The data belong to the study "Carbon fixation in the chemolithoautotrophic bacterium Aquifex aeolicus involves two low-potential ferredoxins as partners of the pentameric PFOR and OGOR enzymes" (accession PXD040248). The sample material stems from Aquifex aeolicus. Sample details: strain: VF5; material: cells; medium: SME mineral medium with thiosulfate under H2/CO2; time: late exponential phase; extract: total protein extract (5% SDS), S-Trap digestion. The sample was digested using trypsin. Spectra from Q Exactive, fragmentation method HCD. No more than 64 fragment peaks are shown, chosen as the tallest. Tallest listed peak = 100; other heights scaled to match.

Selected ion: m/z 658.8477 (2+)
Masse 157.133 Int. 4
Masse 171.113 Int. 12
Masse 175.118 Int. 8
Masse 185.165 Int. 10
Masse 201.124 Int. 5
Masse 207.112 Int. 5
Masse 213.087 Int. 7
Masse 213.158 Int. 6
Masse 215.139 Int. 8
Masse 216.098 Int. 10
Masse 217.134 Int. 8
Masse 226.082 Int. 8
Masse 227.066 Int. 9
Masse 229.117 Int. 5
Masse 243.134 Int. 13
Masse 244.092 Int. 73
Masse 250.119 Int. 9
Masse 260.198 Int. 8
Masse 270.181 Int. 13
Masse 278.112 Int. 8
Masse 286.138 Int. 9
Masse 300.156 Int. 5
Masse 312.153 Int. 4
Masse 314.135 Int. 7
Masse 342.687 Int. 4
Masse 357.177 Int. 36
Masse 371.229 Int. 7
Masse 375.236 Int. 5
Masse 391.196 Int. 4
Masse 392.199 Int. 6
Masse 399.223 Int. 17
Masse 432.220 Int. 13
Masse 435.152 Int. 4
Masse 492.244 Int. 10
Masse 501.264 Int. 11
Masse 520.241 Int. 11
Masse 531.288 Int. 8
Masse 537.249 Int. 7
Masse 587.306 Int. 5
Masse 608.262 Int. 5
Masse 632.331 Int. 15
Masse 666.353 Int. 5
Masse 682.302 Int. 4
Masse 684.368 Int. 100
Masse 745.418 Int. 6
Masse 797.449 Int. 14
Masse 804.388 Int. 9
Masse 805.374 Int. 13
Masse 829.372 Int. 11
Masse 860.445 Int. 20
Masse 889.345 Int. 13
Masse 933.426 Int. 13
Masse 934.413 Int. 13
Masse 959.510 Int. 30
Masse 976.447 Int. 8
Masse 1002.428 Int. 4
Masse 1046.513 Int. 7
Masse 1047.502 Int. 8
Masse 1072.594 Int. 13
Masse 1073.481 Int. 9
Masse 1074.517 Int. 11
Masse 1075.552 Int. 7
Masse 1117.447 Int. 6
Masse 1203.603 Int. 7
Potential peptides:
1. LENYIPPDSIR (confidence 98%)
Modifications: none
Elemental formula: C59H93N15O19
Theoretical neutral mass: 1315.6772 Da
Error: +2.8 ppm
Backbone bonds with an ion: 8 of 10
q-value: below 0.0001
Protein: Uncharacterized protein aq_2145 (aq_2145, O67901)
Location: 172-182
Organism: Aquifex aeolicus
Observed mass: 1315.681 Da
Stretches of unproven order: P7-D8, S9-I10
Annotation: y1 at 175.12; a2 at 215.14; b2 at 243.13; y6(2+) at 342.69; b3 at 357.18; y3 at 375.24; int(NYI) at 391.20; y7(2+) at 399.22; a4 at 492.24; b4 at 520.24; y5 at 587.31; y6-H2O at 666.35; y6 at 684.37; y7 at 797.45; y10 at 1203.60
Likely interfering peptide: DQIVDLTVGNNK/2 at m/z 658.35, with b2 at 244.09; y4 at 432.22; y5 at 531.29; y6 at 632.33; y7 at 745.42; y8 at 860.45; y9 at 959.51; y10 at 1072.59